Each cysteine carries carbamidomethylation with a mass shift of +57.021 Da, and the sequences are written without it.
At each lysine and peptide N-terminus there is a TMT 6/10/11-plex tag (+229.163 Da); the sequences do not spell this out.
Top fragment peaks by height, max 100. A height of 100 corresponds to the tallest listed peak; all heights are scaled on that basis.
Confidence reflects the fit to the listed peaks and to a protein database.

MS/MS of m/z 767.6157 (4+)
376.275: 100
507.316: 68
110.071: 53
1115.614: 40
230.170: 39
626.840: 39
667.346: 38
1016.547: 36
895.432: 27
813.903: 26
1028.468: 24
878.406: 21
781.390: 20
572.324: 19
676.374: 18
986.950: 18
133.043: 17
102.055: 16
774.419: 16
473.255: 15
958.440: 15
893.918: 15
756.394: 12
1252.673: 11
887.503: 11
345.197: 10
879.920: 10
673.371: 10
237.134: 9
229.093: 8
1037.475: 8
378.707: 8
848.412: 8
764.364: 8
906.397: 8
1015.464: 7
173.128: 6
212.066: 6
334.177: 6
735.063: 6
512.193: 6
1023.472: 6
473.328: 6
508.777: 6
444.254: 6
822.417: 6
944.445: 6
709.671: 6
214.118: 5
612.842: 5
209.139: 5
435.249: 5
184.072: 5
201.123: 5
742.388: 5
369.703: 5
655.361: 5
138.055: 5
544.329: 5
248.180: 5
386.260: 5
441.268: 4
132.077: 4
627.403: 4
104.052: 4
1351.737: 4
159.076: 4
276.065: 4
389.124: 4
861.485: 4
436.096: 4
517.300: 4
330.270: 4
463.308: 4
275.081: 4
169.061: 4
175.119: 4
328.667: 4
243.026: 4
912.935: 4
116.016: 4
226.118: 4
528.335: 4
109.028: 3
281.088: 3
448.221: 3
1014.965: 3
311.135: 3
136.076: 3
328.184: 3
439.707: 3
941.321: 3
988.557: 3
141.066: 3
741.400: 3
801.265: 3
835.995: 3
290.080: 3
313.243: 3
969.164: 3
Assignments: 376.275 -> y1 +K, 507.316 -> y2 +M, 667.346 -> y3 +C, 334.177 -> y3^2, 781.390 -> y4 +N, 895.432 -> y5 +N, 448.221 -> y5^2, 345.197 -> b1 +D, 473.255 -> b2 +Q, 572.324 -> b3 +V, 673.371 -> b4 +T, 774.419 -> b5 +T, 887.503 -> b6 +L, 1016.547 -> b7 +E, 1115.614 -> b8 +V, 1252.673 -> b9 +H, 626.840 -> b9^2, 1351.737 -> b10 +V, 676.374 -> b10^2, 756.394 -> b11^2 +C, 813.903 -> b12^2 +D, 893.918 -> b13^2 +C, 958.440 -> b14^2 +E, 986.950 -> b15^2 +G, 1037.475 -> b16^2 +T, 764.364 -> y4-NH3, 878.406 -> y5-NH3, 439.707 -> y5-NH3^2, 655.361 -> b4-H2O, 1028.468 -> b16-H2O^2, 544.329 -> a3, 988.557 -> a7, 141.066 -> int GT-H2O, 159.076 -> int GT, 173.128 -> int VT-CO, 201.123 -> int VT, 209.139 -> int VH-CO, 214.118 -> int VN, 229.093 -> int NN, 237.134 -> int VH, 275.081 -> int NC, 276.065 -> int CD, 290.080 -> int CE, 389.124 -> int NNC, 436.096 -> int CDC, 512.193 -> int HVCD, 102.055 -> imm(E), 104.052 -> imm(M), 110.071 -> imm(H), 133.043 -> imm(C(cam)), 230.170 -> intact tag
Best candidate: DQVTTLEVHVCDCEGTVNNCMK
Probability correct: 99%
Other candidates: none found
Modifications: only the fixed ones
Molecular formula: C119[13C]8H209N33[15N]2O44S4
Monoisotopic mass: 3066.4285 Da
Mass error: +1.7 ppm
Intensity explained: 79%
Backbone bonds with an ion: 21 of 21
Species: Rattus norvegicus
Neutral mass: 3066.434 Da

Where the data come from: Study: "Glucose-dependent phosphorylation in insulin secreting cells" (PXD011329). Sample source (organism): Rattus norvegicus. Experimental condition: strain: INS-1E; material: cell lysate; medium: Krebs-Ringer bicarbonate HEPES buffer; extract: TiO2 phosphopeptide-enriched; multiplexed conditions: high glucose 16.7 mM and low glucose 2.5 mM at 5, 30 and 60 min. Peptides were produced with trypsin as the protease. For these measurements the instrument was LTQ Orbitrap Elite.